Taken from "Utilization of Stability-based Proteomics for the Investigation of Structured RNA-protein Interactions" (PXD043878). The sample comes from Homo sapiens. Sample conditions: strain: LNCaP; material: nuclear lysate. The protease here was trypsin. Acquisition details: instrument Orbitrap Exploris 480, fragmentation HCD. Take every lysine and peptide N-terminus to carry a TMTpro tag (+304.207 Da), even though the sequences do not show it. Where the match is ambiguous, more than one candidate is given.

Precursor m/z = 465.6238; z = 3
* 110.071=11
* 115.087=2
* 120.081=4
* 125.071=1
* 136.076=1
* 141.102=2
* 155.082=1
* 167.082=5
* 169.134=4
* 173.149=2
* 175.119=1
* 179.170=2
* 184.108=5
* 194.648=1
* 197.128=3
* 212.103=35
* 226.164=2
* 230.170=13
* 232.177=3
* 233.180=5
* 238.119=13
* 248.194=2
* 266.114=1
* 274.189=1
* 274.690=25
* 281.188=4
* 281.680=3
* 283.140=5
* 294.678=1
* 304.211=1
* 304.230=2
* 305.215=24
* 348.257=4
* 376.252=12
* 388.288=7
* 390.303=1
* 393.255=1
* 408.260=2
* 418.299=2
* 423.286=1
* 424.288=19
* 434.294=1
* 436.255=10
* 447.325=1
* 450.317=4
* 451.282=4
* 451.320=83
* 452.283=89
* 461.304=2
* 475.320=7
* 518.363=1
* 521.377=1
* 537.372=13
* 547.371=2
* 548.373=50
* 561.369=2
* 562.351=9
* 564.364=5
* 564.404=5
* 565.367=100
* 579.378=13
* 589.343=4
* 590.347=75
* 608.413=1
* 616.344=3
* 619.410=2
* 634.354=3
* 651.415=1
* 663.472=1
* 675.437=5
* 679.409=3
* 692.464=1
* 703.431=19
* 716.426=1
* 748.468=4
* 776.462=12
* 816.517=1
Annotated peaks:
immonium F 120.081
internal PN-CO 184.108
internal PN 212.103
y1 2+ 226.164
y2 2+ 274.690
internal PNA 283.140
intact tag 305.215
a1 424.288
y1-NH3 434.294
y1 451.320
b1 452.283
a2 537.372
y2 548.373
b2 565.367
y3 619.410
y4-NH3 716.426
a4 748.468
b4 776.462
ID: FLPNAPK, probability 95%
Modified residues: only the fixed ones | Molecular formula: C54[13C]14H109N11[15N]4O15 | Backbone bonds with an ion: 5 of 6 | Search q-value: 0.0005 | Protein match: ATP-dependent RNA helicase DDX1 (DDX1, Q92499) | Location: 282-288